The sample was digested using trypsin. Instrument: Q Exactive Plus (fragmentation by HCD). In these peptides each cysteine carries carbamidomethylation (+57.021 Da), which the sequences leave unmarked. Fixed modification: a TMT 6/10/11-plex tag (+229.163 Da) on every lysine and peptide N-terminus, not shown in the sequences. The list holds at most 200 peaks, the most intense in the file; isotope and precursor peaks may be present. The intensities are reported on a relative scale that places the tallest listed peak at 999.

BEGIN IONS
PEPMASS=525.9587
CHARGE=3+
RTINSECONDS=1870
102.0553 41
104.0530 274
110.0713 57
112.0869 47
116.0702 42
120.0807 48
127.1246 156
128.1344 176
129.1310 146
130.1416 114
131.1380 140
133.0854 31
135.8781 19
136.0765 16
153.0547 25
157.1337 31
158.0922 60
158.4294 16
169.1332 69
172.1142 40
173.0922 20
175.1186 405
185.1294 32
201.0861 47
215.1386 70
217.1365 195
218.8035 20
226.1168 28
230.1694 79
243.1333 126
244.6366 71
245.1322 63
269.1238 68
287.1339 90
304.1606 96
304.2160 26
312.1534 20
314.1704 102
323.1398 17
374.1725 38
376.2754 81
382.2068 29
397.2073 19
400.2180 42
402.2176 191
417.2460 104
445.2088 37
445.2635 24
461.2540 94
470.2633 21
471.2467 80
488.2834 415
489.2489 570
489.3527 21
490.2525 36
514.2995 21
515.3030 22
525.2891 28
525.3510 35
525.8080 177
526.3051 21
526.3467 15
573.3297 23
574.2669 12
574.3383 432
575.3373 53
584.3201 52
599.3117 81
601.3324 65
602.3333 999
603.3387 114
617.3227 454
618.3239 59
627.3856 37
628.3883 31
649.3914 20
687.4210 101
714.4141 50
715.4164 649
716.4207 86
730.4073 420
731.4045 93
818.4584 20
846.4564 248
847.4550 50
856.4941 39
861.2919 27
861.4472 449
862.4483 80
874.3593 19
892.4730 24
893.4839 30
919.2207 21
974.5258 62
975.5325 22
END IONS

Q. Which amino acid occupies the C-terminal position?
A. Arginine, symbol R.

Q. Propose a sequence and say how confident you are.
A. GN[Deamidated]SIIMLEALER - 98%

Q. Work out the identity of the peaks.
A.
102.0553 immonium E
104.0530 immonium M
112.0869 immonium R-NH3
127.1246 reporter ion
128.1344 reporter ion
129.1310 reporter ion
130.1416 reporter ion
131.1380 reporter ion
157.1337 int. AL-CO
158.0922 y_1-NH3
173.0922 int. EA-CO
175.1186 y_1
185.1294 int. AL
201.0861 int. EA
215.1386 int. LE-CO
217.1365 int. IM-CO
230.1694 whole tag
243.1333 int. LE
245.1322 int. IM
287.1339 y_2-NH3
304.1606 y_2
314.1704 int. LEA
374.1725 int. MLE
400.2180 y_3-NH3
402.2176 b_2
417.2460 y_3
445.2088 int. MLEA
461.2540 a_3
488.2834 y_4
489.2489 b_3
490.2525 b_3 iso1
574.3383 a_4
575.3373 a_4 iso1
584.3201 b_4-H2O
599.3117 y_5-H2O
602.3333 b_4
603.3387 b_4 iso1
617.3227 y_5
618.3239 y_5 iso1
687.4210 a_5
715.4164 b_5
716.4207 b_5 iso1
730.4073 y_6
731.4045 y_6 iso1
818.4584 a_6
846.4564 b_6
847.4550 b_6 iso1
861.4472 y_7
862.4483 y_7 iso1
974.5258 y_8
975.5325 y_8 iso1

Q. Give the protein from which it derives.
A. Small nuclear ribonucleoprotein G (SNRPGP15, E1C8V9), residues 64 to 75.

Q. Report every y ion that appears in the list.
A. y1, y2, y3, y4, y5, y6, y7 and y8.